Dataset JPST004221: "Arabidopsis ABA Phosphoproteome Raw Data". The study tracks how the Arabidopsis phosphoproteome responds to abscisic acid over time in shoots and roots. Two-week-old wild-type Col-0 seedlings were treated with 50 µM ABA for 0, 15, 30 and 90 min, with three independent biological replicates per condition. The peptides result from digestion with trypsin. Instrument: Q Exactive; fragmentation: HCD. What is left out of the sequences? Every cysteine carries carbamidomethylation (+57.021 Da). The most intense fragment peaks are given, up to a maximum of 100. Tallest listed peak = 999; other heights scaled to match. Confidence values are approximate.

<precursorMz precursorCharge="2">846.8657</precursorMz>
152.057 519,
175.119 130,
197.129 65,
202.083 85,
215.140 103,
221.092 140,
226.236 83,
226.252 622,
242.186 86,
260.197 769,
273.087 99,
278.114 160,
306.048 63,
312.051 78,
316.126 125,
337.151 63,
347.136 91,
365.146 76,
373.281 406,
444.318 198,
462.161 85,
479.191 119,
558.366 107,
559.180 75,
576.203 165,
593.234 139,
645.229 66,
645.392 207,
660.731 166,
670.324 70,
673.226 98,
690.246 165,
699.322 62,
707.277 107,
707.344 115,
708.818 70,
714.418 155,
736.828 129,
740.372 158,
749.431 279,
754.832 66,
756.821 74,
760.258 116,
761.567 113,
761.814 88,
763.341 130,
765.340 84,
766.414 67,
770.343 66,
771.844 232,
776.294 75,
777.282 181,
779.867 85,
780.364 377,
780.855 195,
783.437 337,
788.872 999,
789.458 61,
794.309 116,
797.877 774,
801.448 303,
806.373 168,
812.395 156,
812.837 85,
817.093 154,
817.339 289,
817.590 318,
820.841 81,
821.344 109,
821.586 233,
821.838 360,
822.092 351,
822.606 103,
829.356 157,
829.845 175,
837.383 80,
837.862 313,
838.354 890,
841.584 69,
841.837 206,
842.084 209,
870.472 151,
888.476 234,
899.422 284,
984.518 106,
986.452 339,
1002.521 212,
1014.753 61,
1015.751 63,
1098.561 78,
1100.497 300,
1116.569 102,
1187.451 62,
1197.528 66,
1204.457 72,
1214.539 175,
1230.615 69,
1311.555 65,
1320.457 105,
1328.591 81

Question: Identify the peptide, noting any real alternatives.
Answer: YGGSNNNSSS[+79.9663]SNALLK, probability 85%; or YGGSNNNSSSS[+79.9663]NALLK, probability 15%
The doubt is over which residue is modified.

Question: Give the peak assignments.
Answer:
precursor-NH3²⁺	838.354
precursor-H3PO4²⁺	797.877
y(2)	260.197
y(3)	373.281
y(9)	986.452
precursor-H2O²⁺	837.862
y(8)-H3PO4	801.448
y(10)	1100.497
y(8)	899.422
y(9)-H3PO4	888.476
y(10)-H3PO4	1002.521
y(6)	645.392
y(4)	444.318
b(8)-NH3	777.282
y(11)	1214.539
b(6)-NH3	576.203
b(7)-NH3	690.246
b(3)	278.114
y(7)	812.395
y(7)-H3PO4	714.418
b(2)	221.092
b(6)	593.234
y(14)²⁺	736.828
int(SNN)	316.126
b(5)	479.191
b(8)	794.309
b(7)	707.277
y(5)	558.366
b(13)	1320.457
y(11)-H3PO4	1116.569
b(4)-H2O	347.136
y(2)-H2O	242.186
b(5)-NH3	462.161
int(SN)	202.083
y(15)²⁺	765.340
y(12)	1328.591
b(4)	365.146
b(8)-H2O	776.294
y(15)-NH3²⁺	756.821
y(12)-H3PO4	1230.615
y(11)-NH3	1197.528
y(12)-NH3	1311.555
a(4)	337.151

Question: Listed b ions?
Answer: b2, b3, b4, b5, b6, b7, b8 and b13.

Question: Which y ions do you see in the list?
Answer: y2, y3, y4, y5, y6, y7, y8, y9, y10, y11, y12, y14 and y15.